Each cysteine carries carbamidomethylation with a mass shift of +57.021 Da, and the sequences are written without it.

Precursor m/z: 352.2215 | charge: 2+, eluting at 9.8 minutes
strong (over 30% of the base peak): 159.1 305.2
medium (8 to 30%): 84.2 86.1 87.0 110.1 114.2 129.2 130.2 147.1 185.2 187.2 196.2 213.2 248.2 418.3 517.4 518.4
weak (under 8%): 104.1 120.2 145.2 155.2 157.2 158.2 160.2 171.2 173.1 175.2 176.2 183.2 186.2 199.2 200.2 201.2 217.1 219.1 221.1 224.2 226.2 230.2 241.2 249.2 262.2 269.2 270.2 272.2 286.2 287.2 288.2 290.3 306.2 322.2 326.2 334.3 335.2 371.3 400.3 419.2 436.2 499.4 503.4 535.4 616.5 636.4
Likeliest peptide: SVVIGTK
Chance of being right: 0.99
Modifications: none
Chemical formula: C31H58N8O10
Calculated mass: 702.4276 Da
Share of listed intensity explained: 59%
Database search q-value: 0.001
Protein's organism: Homo sapiens
Precursor neutral mass: 702.428 Da
Annotation: y_1 = 147.1, y_2 = 248.2, y_3 = 305.2, y_4 = 418.3, y_5 = 517.4, y_6 = 616.5, b_2 = 187.2, b_3 = 286.2, y_1-H2O = 129.2, y_2-H2O = 230.2, y_3-H2O = 287.2, y_4-H2O = 400.3, y_5-H2O = 499.4, a_2 = 159.1, a_4 = 371.3, immonium L/I = 86.1, y_4 13C = 419.2, y_5 13C = 518.4

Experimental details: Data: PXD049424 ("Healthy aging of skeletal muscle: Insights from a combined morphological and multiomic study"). In terms of species, the sample is from Homo sapiens. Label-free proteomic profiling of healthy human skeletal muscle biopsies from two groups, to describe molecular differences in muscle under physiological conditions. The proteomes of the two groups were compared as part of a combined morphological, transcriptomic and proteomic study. Recorded for this sample: material: skeletal muscle biopsy; clinical group: healthy (no neuromuscular disorder); extract: whole tissue protein lysate, tryptic digest. Digestion: trypsin. The mass spectrometer used was Orbitrap Fusion Lumos, with HCD as the fragmentation method. The fragment scans are low resolution (about ±0.5 m/z).